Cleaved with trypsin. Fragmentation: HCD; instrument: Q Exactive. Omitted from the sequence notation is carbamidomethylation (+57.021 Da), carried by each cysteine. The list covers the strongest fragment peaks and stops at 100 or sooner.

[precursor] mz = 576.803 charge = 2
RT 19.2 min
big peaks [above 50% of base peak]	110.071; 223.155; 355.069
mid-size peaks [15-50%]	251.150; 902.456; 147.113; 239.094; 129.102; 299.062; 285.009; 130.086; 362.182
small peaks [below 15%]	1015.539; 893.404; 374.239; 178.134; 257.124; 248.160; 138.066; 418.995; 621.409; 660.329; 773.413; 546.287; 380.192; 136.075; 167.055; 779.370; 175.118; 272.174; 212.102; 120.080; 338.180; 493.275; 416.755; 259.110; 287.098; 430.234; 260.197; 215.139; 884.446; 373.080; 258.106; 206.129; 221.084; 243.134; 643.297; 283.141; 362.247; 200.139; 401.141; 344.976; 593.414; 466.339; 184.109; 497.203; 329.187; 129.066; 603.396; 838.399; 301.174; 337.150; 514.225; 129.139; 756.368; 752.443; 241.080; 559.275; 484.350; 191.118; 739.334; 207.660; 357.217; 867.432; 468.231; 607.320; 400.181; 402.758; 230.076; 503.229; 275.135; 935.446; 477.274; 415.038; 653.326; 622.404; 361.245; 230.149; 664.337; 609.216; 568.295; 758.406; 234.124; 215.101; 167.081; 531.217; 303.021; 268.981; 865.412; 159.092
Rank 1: HIEINGDNLK [50%]; alternatively HLEINGDNLK [50%]
These differ only by I and L, which have the same mass.
Measured neutral mass: 1151.591 Da
Identified fragments for the first candidate:
* 147.113 = y1 +K
* 260.197 = y2 +L
* 374.239 = y3 +N
* 546.287 = y5 +GD
* 660.329 = y6 +N
* 773.413 = y7 +I
* 902.456 = y8 +E
* 1015.539 = y9 +I
* 251.150 = b2 +HI
* 380.192 = b3 +E
* 493.275 = b4 +I
* 607.320 = b5 +N
* 664.337 = b6 +G
* 779.370 = b7 +D
* 893.404 = b8 +N
* 129.102 = y1-18
* 130.086 = y1-17
* 643.297 = y6-17
* 884.446 = y8-18
* 362.182 = b3-18
* 223.155 = a2
* 865.412 = a8
* 568.295 = precursor-17(2+)
* 215.139 = int. IE-28
* 230.076 = int. DN
* 243.134 = int. IE
* 287.098 = int. NGD
* 400.181 = int. INGD
* 401.141 = int. NGDN
* 110.071 = imm(H)